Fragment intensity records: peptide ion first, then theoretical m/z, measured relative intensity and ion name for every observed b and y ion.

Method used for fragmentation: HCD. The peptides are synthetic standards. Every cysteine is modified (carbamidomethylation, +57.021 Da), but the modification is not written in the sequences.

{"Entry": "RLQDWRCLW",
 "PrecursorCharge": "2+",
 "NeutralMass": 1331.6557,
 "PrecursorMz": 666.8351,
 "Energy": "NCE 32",
 "Mz": [205.097, 318.181, 428.233, 508.248, 513.278, 564.790, 634.313, 699.357, 820.392, 935.419, 1063.478, 1176.562],
 "rel_int": [400, 42, 121, 123, 880, 79, 138, 55, 1000, 44, 51, 66],
 "label": ["y1", "y2", "b6(2+)", "b7(2+)", "b4", "b8(2+)", "y4", "b5", "y5", "y6", "y7", "y8"]}

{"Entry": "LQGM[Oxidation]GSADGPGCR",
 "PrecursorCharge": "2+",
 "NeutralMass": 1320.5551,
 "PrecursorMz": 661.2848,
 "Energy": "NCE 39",
 "Mz": [175.119, 242.150, 299.171, 335.150, 392.171, 489.224, 546.245, 661.272, 732.309, 819.341, 876.363, 1080.420],
 "rel_int": [105, 181, 148, 34, 46, 82, 1000, 158, 177, 121, 360, 147],
 "label": ["y1", "b2", "b3", "y2", "y3", "y4", "y5", "y6", "y7", "y8", "y9", "y11"]}

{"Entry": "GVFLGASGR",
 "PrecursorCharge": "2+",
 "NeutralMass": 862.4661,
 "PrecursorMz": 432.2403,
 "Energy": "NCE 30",
 "Mz": [157.097, 175.119, 232.140, 280.661, 304.166, 319.172, 354.195, 390.210, 447.231, 560.315, 707.383],
 "rel_int": [75, 28, 15, 14, 192, 41, 5, 76, 1000, 370, 255],
 "label": ["b2", "y1", "y2", "y6(2+)", "b3", "y3", "y7(2+)", "y4", "y5", "y6", "y7"]}

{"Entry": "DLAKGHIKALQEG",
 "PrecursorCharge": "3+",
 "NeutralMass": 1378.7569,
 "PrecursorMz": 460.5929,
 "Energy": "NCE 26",
 "Mz": [205.082, 229.118, 300.155, 311.669, 333.140, 368.211, 432.259, 467.777, 524.319, 540.812, 576.330, 588.348, 622.331, 645.357, 652.870, 735.415, 758.441, 863.510],
 "rel_int": [121, 292, 48, 122, 27, 21, 80, 99, 306, 54, 504, 1000, 207, 110, 154, 137, 37, 22],
 "label": ["y2", "b2", "b3", "b6(2+)", "y3", "b7(2+)", "b8(2+)", "b9(2+)", "b10(2+)", "y10(2+)", "y11(2+)", "b11(2+)", "b6", "y6", "b12(2+)", "b7", "y7", "b8"]}

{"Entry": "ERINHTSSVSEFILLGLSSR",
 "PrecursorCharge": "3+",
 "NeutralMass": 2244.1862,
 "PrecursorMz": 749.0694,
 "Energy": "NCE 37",
 "Mz": [175.119, 262.151, 286.151, 325.672, 349.183, 376.196, 419.712, 462.267, 463.228, 512.762, 513.278, 519.289, 556.278, 620.799, 632.373, 650.337, 694.334, 745.457, 751.385, 838.417, 858.541, 925.449, 992.529, 1005.609, 1024.517, 1134.652, 1221.684, 1240.592, 1387.660, 1407.784, 1494.816],
 "rel_int": [267, 87, 49, 137, 99, 193, 160, 150, 166, 122, 240, 1000, 195, 541, 858, 219, 379, 952, 96, 74, 436, 60, 47, 344, 122, 126, 329, 269, 157, 46, 50],
 "label": ["y1", "y2", "b2", "b5(2+)", "y3", "b6(2+)", "b7(2+)", "y4", "b8(2+)", "b9(2+)", "b4", "y5", "b10(2+)", "b11(2+)", "y6", "b5", "b12(2+)", "y7", "b6", "b7", "y8", "b8", "b18(2+)", "y9", "b9", "y10", "y11", "b11", "b12", "y13", "y14"]}

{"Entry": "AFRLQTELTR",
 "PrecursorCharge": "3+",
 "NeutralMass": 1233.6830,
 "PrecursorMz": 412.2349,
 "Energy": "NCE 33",
 "Mz": [175.119, 188.111, 195.129, 219.113, 244.653, 276.167, 308.682, 359.206, 375.214, 389.251, 430.745, 488.298, 508.796, 518.293, 582.330, 616.357, 619.341, 717.404, 747.400, 846.447, 860.484],
 "rel_int": [516, 55, 20, 67, 15, 491, 27, 17, 359, 1000, 3, 145, 497, 456, 640, 206, 419, 57, 39, 32, 45],
 "label": ["y1", "b3(2+)", "y3(2+)", "b2", "b4(2+)", "y2", "b5(2+)", "b6(2+)", "b3", "y3", "y7(2+)", "b4", "y8(2+)", "y4", "y9(2+)", "b5", "y5", "b6", "y6", "b7", "y7"]}